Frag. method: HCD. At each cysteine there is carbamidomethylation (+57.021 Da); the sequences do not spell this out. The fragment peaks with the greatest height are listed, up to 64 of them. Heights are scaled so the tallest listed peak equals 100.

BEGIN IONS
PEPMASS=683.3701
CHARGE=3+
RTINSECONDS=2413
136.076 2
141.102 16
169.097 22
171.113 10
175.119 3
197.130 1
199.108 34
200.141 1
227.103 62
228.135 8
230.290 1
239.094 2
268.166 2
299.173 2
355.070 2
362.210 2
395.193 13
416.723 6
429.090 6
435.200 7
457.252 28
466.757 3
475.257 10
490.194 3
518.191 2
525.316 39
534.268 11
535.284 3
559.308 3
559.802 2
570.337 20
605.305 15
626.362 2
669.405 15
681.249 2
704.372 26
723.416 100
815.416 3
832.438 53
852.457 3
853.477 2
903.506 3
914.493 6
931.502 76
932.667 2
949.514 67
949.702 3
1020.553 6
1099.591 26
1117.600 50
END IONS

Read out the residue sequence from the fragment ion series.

Precursor: m/z 683.3701; charge: 3+; neutral mass: 2047.088 Da.

y series, C-terminal end first, starting from the mass of water plus a proton (19.018):
y1 175.119: +156.101 = R
y? 525.316: +350.197 = a gap of unknown composition
y? 626.362: +101.046 = T
y? 723.416: +97.054 = P
y? 852.457: +129.041 = E
y? 949.514: +97.057 = P
y? 1020.553: +71.039 = A
y? 1117.600: +97.047 = P
From: last y ion; to: whole peptide (MH+); difference: 930.50 = a gap of unknown composition

b series read N-terminus first; origin at a proton (1.007):
b2 169.097: +168.090 = maybe A + P; order not shown
b4 435.200: +266.103 = maybe E + H; order not shown
b5 534.268: +99.068 = V
b6 605.305: +71.037 = A
b7 704.372: +99.067 = V
b8 832.438: +128.066 = Q
b9 931.502: +99.064 = V
b11 1099.591: +168.089 = maybe A + P; order not shown

Reading, N- to C-terminus: <gap 168.090><gap 266.103>VAVQVPAPEPT<gap 350.197>R (unresolved stretches are given as masses).

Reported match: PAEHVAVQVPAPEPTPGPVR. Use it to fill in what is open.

- PA: calculated 168.090, observed 168.090
- EH: calculated 266.102, observed 266.103
- PGPV: calculated 350.195, observed 350.197
The whole peptide comes to 2047.085 Da, against 2047.088 measured.

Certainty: 0.99
Annotated peaks:
| m/z | ion |
|---|---|
| 723.416 | y7 |
| 931.502 | b9 |
| 949.514 | y9 |
| 227.103 | PE internal |
| 832.438 | b8 |
| 1117.600 | y11 |
| 525.316 | y5 |
| 199.108 | PT internal |
| 457.252 | b9-H2O^2 |
| 1099.591 | b11 |
| 704.372 | b7 |
| 169.097 | b2 |
| 141.102 | a2 |
| 605.305 | b6 |
| 395.193 | PAPE internal |
| 534.268 | b5 |
| 475.257 | y9^2 |
| 171.113 | VA internal |
| 228.135 | VQ internal |
| 435.200 | b4 |
| 416.723 | b8^2 |
| 1020.553 | y10 |
| 559.308 | y11^2 |
| 175.119 | y1 |
| 852.457 | y8 |
| 815.416 | b8-NH3 |
| 903.506 | a9 |
| 626.362 | y6 |
| 362.210 | y7^2 |
| 299.173 | AVQ internal |
| 268.166 | VPA internal |
| 200.141 | VQ-CO internal |
| 197.130 | VP internal |